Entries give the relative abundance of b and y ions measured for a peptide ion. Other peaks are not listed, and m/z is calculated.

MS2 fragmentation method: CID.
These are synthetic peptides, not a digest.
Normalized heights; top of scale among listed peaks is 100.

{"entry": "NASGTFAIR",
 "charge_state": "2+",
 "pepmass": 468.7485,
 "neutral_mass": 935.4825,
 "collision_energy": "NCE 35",
 "msms": [[751.410, 100, "y7"], [664.378, 49, "y6"], [186.087, 45, "b2"], [506.309, 18, "y4"], [273.119, 10, "b3"], [359.240, 9, "y3"], [607.356, 9, "y5"], [288.203, 7, "y2"], [411.727, 7, "y8^2"], [431.188, 7, "b5"], [175.119, 5, "y1"], [330.141, 2, "b4"], [376.208, 2, "y7^2"], [578.257, 2, "b6"], [762.378, 2, "b8"], [649.294, 1, "b7"], [822.447, 1, "y8"]]}

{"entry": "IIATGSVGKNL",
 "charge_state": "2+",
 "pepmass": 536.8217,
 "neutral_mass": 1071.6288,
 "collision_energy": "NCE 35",
 "msms": [[471.274, 100, "b10^2"], [846.468, 90, "y9"], [480.280, 43, "y10^2"], [827.499, 43, "b9"], [674.383, 37, "y7"], [431.261, 34, "y4"], [617.362, 28, "y6"], [775.431, 28, "y8"], [227.175, 27, "b2"], [456.282, 22, "b5"], [941.541, 21, "b10"], [414.253, 19, "b9^2"], [246.145, 14, "y2"], [423.738, 14, "y9^2"], [642.382, 14, "b7"], [298.213, 13, "b3"], [399.260, 12, "b4"], [374.240, 10, "y3"], [530.330, 10, "y5"], [388.219, 6, "y8^2"], [699.404, 6, "b8"], [543.314, 4, "b6"], [959.552, 4, "y10"], [337.695, 3, "y7^2"], [265.668, 1, "y5^2"], [309.184, 1, "y6^2"]]}

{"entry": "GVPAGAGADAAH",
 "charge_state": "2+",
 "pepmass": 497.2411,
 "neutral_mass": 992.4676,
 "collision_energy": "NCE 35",
 "msms": [[669.295, 100, "y8"], [541.237, 92, "y6"], [453.246, 50, "b6"], [612.274, 42, "y7"], [325.187, 21, "b4"], [298.151, 17, "y3"], [382.208, 17, "b5"], [740.332, 17, "y9"], [413.178, 12, "y4"], [838.405, 12, "b11"], [156.077, 8, "y1"], [254.150, 8, "b3"], [484.215, 8, "y5"], [581.304, 8, "b8"], [696.331, 8, "b9"], [837.385, 8, "y10"]]}

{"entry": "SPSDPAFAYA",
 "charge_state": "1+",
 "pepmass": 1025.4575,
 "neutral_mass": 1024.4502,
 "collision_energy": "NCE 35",
 "msms": [[936.410, 100, "b9"], [773.346, 86, "b8"], [702.309, 35, "b7"], [639.314, 34, "y6"], [387.151, 8, "b4"], [555.241, 6, "b6"], [938.425, 4, "y9"], [754.341, 3, "y7"], [841.373, 2, "y8"], [471.224, 1, "y4"]]}